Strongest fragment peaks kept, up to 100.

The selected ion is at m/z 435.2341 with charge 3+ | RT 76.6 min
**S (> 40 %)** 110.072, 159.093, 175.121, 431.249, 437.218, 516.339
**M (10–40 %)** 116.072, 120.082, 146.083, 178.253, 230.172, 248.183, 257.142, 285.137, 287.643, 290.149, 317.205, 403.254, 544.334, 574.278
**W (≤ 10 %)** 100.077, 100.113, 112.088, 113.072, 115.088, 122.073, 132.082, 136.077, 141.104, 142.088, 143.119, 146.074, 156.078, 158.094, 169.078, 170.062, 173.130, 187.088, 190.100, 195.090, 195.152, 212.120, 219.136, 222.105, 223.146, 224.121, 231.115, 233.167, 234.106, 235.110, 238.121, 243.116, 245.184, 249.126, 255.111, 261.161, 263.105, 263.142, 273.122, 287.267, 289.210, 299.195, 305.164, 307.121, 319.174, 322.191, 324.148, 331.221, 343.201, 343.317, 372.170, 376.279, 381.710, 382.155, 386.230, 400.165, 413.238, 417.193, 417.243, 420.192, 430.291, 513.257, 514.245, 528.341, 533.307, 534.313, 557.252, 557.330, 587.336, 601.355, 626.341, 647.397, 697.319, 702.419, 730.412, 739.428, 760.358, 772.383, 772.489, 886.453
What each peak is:
110.072 → immonium H
112.088 → immonium R-NH3
120.082 → immonium F
158.094 → y1-NH3
159.093 → immonium W
175.121 → y1
230.172 → intact tag
235.110 → internal FD-CO
257.142 → internal HF-CO
263.105 → internal FD
273.122 → y2-NH3
285.137 → internal HF
287.643 → y4^2
289.210 → a1
290.149 → y2
317.205 → b1
324.148 → internal WH
372.170 → y5-NH3^2
400.165 → internal HFD
403.254 → a2
413.238 → b2-H2O
420.192 → y3-NH3
431.249 → b2
437.218 → y3
516.339 → a3
544.334 → b3
557.252 → y4-NH3
574.278 → y4
702.419 → a4
730.412 → b4
760.358 → y5
Rank 1: [+229.1629]-SNLWHFDR, probability 0.99
Modifications: a TMT 6/10/11-plex tag on the N-terminus | Formula: C57[13C]4H87N16[15N]O15 | Theoretical neutral mass: 1302.6672 Da | Precursor error: +10.2 ppm | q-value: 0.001 | Protein: Nitrilase/cyanide hydratase and apolipoprotein N-acyltransferase (Dhaf_1800, B8FQF6) | Position in protein: 107-114 | Precursor neutral mass: 1302.680 Da

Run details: The sample derives from Desulfitobacterium hafniense DCB-2. Conditions of this sample: strain: DCB-2; material: cells; extract: OFF-Gel peptide fraction; fraction: 10. The digestion used trypsin. Fragment spectra were generated by HCD and measured on Orbitrap Fusion Lumos.